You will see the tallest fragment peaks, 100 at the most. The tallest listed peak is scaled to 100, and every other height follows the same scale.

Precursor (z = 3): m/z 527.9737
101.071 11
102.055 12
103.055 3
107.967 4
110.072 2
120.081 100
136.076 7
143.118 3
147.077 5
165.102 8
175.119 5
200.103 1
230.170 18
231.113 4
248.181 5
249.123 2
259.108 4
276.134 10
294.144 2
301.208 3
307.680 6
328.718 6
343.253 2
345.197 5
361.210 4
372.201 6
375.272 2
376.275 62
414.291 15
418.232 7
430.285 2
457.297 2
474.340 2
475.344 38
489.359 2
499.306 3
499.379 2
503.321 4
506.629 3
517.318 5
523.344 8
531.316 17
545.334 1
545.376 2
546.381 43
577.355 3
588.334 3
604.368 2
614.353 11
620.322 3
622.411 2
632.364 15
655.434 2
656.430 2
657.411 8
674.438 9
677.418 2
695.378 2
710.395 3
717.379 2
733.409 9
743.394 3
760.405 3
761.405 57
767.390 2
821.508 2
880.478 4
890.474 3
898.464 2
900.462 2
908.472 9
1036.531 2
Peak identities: 376.28 y1 +K[+229.1629], 475.34 y2 +V, 546.38 y3 +A, 674.44 y4 +Q, 821.51 y5 +F, 361.21 b1 +[+229.1629]-M, 418.23 b2 +G, 531.32 b3 +L, 632.36 b4 +T, 761.41 b5 +E, 908.47 b6 +F, 1036.53 b7 +Q, 656.43 y4-18, 657.41 y4-17, 614.35 b4-18, 743.39 b5-18, 503.32 a3, 604.37 a4, 733.41 a5, 880.48 a6, 200.10 int(QA), 276.13 int(FQ), 101.07 imm. Q, 102.06 imm. E, 120.08 imm. F, 230.17 intact tag
Possible peptides: {"[+229.1629]-MGLTEFQAVK[+229.1629]": "firm, 99%"}
PTMs: a TMT 6/10/11-plex tag on the N-terminus and a TMT 6/10/11-plex tag on K10
Formula: C66[13C]8H122N14[15N]2O19S
Calculated mass: 1580.9002 Da
Precursor mass error: -0.6 ppm
Matched intensity: 74%
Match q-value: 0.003

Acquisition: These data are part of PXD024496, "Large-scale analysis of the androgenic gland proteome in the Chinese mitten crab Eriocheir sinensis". The sample under study is from Eriocheir sinensis. Conditions of this sample: material: androgenic gland. For digestion, trypsin was used. Fragmentation by HCD; spectra measured on Q Exactive HF.